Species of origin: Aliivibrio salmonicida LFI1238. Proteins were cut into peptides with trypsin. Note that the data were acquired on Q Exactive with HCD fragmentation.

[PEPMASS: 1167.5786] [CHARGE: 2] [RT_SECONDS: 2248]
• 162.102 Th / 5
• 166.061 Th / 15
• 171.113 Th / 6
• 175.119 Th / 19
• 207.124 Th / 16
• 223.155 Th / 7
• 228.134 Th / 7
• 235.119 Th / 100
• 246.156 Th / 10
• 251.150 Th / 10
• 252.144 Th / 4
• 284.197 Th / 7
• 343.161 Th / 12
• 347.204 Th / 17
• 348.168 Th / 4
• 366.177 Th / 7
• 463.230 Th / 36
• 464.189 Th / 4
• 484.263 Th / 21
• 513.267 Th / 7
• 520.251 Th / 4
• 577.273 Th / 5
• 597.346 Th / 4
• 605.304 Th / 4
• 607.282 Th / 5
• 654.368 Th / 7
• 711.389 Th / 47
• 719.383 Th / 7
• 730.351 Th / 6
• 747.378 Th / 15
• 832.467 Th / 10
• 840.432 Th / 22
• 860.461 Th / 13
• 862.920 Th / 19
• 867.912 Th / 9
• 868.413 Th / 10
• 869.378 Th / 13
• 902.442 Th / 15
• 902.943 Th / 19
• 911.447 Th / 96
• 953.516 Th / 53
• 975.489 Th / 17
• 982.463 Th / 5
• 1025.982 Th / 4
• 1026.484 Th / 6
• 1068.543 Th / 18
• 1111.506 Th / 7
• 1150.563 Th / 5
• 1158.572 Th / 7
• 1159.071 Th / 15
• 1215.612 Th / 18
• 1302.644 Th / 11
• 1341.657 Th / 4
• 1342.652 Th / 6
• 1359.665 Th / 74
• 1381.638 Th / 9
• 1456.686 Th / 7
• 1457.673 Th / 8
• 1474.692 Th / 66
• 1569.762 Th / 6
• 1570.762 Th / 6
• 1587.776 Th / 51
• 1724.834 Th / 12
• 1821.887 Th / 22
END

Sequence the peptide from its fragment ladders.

The precursor's neutral mass is 2333.143 Da, given m/z 1167.5786 and charge 2+.

Reading from the C-terminal end, the y series starts at water plus a proton (19.018):
y1 175.119: +156.101 = R
y2 246.156: +71.037 = A
y3 347.204: +101.048 = T
y4 484.263: +137.059 = H
y5 597.346: +113.083 = L/I
y6 654.368: +57.022 = G
y7 711.389: +57.021 = G
y8 840.432: +129.043 = E
y9 953.516: +113.084 = L/I
y10 1068.543: +115.027 = D
y11 1215.612: +147.069 = F
y12 1302.644: +87.032 = S
y13 1359.665: +57.021 = G
y14 1474.692: +115.027 = D
y15 1587.776: +113.084 = L/I
y16 1724.834: +137.058 = H
y17 1821.887: +97.053 = P
Last y -> MH+ (whole peptide): 512.26 = a gap, not read here

b ions, from the N-terminus, starting at a proton (1.007):
b2 171.113: +170.106 = a gap that could be A + V, or G + L/I
b3 284.197: +113.084 = L/I
b5 513.267: +229.070 = a gap that could be D + N
b7 747.378: +234.111 = a gap that could be A + Y, or F + S, or H + P
b8 860.461: +113.083 = L/I
b9 975.489: +115.028 = D
b(n) 1381.638: +406.149 = a gap, not read here

Partial sequence: (170.106 Da)L(229.070 Da)PHLDGSFDLEGGLHTAR. Each L may be isoleucine.

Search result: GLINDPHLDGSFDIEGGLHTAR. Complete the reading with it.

170.106 = GL (calculated 170.106)
229.070 = ND (calculated 229.070)
The peptide's calculated mass is 2333.140 Da.

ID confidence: firm, 99%
Peak identities:
y1 175.12
y2 246.16
y3 347.20
y4 484.26
y5 597.35
y6 654.37
y7 711.39
y8 840.43
y9 953.52
y10 1068.54
y11 1215.61
y12 1302.64
y13 1359.67
y14 1474.69
y15 1587.78
y16 1724.83
y16++ 862.92
y17 1821.89
y17++ 911.45
y19++ 1025.98
b2 171.11
b3 284.20
b5 513.27
b7 747.38
b8 860.46
b9 975.49
b13 1381.64
y13-H2O 1341.66
y14-H2O 1456.69
y14-NH3 1457.67
y15-H2O 1569.76
y15-NH3 1570.76
y17-H2O++ 902.44
b7-NH3 730.35
a7 719.38
a8 832.47
p-H2O++ 1158.57
p-NH3++ 1159.07
int. PH-CO 207.12
int. HL-CO 223.16
int. IN 228.13
int. PH 235.12
int. HL 251.15
int. IND 343.16
int. HLD 366.18
int. DPHL 463.23
int. NDPH 464.19
int. PHLDG 520.25
int. PHLDGS 607.28
y17-H2O++ iso1 902.94
y19++ iso1 1026.48
y13-H2O iso1 1342.65